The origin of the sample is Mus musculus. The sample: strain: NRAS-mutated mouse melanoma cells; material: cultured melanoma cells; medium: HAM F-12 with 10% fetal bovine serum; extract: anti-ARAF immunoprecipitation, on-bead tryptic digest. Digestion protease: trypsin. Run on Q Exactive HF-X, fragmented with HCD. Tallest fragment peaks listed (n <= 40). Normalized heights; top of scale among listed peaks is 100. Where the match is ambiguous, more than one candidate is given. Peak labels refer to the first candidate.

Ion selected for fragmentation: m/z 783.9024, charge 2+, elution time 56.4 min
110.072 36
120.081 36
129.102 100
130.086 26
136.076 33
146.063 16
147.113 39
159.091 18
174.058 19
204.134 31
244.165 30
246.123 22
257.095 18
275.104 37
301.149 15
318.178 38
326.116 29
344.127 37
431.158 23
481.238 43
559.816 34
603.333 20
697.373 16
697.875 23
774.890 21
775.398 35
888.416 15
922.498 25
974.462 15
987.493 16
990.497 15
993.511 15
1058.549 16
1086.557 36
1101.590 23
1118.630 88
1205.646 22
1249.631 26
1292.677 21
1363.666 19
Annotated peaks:
y1-H2O+ 129.10
y10+ 1118.63
y4+ 481.24
y1+ 147.11
y3+ 318.18
b2+ 275.10
b3-H2O+ 344.13
b10+ 1086.56
prec-NH3++ 775.40
y10++ 559.82
immonium Y 136.08
y2+ 204.13
b11+ 1249.63
y1-NH3+ 130.09
y8+ 922.50
y13++ isotope 697.88
b4-H2O+ 431.16
y10-NH3+ 1101.59
y11+ 1205.65
y12+ 1292.68
prec-H2O++ 774.89
y11++ 603.33
b1+ 174.06
b12+ 1363.67
b2-H2O+ 257.10
y13++ 697.37
a1+ 146.06
b9+ 987.49
b8+ 888.42
y3-NH3+ 301.15
Call: (+42.01)-MTSSPVSRVVYNGK 99%
Theoretical neutral mass: 1565.7872 Da
Precursor mass error: +2.0 ppm
Species: Mus musculus
Neutral mass: 1565.790 Da
Order not shown by the fragments: P5-V6, S7-R8